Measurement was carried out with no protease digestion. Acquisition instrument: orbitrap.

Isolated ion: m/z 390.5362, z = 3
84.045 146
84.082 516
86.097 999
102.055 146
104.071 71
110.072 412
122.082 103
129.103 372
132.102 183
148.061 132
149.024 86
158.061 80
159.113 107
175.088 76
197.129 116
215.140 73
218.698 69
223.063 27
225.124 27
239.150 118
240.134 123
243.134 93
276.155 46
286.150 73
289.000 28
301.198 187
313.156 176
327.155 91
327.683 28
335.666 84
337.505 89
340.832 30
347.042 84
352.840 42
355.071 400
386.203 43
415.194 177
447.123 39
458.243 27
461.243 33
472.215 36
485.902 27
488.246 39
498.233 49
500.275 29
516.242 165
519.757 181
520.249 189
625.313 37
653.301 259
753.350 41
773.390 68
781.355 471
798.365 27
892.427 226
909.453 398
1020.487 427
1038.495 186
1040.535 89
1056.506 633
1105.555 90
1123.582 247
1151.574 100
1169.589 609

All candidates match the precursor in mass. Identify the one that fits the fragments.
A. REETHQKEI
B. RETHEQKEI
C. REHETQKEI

REETHQKEI, candidate A.

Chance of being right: 99%
Fragment assignments:
84.045  E-H2O immonium
84.082  K-NH3 immonium
86.097  L/I immonium
102.055  E immonium
110.072  H immonium
132.102  y_1
243.134  y_2-H2O
286.150  b_2
327.155  b_5++
327.683  y_5++
386.203  QKE internal
415.194  b_3
488.246  a_4
498.233  b_4-H2O
500.275  y_4-NH3
516.242  b_4
519.757  b_8++
653.301  b_5
781.355  b_6
892.427  b_7-NH3
909.453  b_7
1020.487  b_8-H2O
1038.495  b_8
1169.589  precursor